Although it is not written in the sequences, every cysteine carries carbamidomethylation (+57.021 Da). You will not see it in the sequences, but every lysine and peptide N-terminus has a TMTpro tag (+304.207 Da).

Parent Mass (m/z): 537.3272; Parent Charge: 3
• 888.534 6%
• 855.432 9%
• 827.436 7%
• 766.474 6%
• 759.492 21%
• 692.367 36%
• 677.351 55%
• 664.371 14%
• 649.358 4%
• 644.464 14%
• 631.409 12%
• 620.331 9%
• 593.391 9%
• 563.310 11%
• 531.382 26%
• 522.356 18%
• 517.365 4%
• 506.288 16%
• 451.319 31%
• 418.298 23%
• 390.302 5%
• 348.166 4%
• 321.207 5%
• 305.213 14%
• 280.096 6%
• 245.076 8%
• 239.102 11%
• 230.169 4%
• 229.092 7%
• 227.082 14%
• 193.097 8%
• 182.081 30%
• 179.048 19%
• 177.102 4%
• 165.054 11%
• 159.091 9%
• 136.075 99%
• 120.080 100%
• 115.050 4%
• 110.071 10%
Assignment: LLIDEEAAK - 0.99
Modified residues: only the fixed ones
Formula: C60[13C]14H126N12[15N]4O22
Theoretical neutral mass: 1608.9584 Da
Share of listed intensity explained: 24%
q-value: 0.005
Order taken from the database: none
Fragment matches: y1 (451.319), b2 (531.382), b1 (418.298), b4 (759.492), y2 (522.356), whole tag (305.213), b3 (644.464), y3 (593.391), b5 (888.534), a1 (390.302)

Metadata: Peptides were produced with trypsin as the protease. For these measurements the instrument was Orbitrap Exploris 480. Peaks come from MaxQuant's processed lists, in which most multiply charged fragments are given as 1+.